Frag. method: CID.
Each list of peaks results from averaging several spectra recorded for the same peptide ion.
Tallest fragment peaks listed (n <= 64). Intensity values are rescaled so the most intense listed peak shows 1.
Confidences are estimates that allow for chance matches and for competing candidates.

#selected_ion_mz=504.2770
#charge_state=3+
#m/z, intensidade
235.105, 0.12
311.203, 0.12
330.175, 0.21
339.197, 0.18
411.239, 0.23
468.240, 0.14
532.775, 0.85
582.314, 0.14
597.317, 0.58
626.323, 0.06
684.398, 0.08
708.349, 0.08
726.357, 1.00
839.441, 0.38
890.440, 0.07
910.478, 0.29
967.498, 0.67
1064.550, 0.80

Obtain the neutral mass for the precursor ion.
It is 1509.809 Da, since (m/z − 1.00728) × 3 gives that value.

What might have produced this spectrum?
1. LSFVPGAIEWVHR	99%

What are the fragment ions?
235.105 → internal SF
330.175 → b3-H2O
339.197 → internal PGAI
411.239 → y3
468.240 → internal PGAIE
532.775 → y9++
582.314 → y10++
597.317 → y4
708.349 → y5-H2O
726.357 → y5
839.441 → y6
910.478 → y7
967.498 → y8
1064.550 → y9

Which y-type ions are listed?
y3, y4, y5, y6, y7, y8, y9 and y10.

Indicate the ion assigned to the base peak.
m/z 726.357, ion y5, the last 5 residues (EWVHR), charge 1+.

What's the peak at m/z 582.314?
The m/z 582.314 peak is y10++, meaning the last 10 residues (VPGAIEWVHR), charge 2+.